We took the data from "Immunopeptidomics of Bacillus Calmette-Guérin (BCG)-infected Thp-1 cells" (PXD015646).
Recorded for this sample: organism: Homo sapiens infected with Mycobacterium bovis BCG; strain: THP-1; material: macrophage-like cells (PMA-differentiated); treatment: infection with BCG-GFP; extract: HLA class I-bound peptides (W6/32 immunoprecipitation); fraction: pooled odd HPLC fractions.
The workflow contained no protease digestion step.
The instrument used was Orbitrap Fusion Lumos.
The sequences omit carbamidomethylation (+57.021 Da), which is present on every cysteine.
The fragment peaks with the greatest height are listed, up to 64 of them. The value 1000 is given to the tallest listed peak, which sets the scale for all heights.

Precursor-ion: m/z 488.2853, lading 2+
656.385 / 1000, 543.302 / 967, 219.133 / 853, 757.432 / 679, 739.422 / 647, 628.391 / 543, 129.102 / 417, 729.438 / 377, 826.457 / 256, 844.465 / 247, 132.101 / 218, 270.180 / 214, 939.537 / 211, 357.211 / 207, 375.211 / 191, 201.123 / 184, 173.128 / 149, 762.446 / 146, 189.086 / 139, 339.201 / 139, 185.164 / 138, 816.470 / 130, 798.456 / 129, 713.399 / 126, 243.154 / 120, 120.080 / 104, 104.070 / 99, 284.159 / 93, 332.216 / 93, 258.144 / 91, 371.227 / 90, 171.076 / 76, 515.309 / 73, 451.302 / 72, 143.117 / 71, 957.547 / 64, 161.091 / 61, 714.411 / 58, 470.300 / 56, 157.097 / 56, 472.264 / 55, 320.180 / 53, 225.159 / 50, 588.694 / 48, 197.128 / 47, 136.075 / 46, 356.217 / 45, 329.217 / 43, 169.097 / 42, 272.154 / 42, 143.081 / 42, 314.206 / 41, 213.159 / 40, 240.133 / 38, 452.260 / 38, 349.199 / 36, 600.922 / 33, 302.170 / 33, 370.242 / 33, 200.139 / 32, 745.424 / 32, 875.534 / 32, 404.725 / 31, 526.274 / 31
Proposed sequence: RAFPALTSL (high)
Formula: C45H74N12O12; Share of listed intensity explained: 66%; Bond coverage: 6 of 8; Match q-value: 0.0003; Protein match: Monocyte differentiation antigen CD14 (CD14, P08571); Measured neutral mass: 974.556 Da; Residues whose order the peaks leave open: R1-F3
Peak annotations: immonium F 120.080 | y1+ 132.101 | int. TS-CO 161.091 | int. PA 169.097 | int. TS-H2O 171.076 | int. TS 189.086 | y2-H2O+ 201.123 | y2+ 219.133 | b5++ 272.154 | y3-H2O+ 302.170 | y3+ 320.180 | b3+ 375.211 | b4+ 472.264 | a5+ 515.309 | b5-NH3+ 526.274 | b5+ 543.302 | a6+ 628.391 | b6+ 656.385 | a7+ 729.438 | b7-H2O+ 739.422 | b7+ 757.432 | a8+ 816.470 | b8-H2O+ 826.457 | b8+ 844.465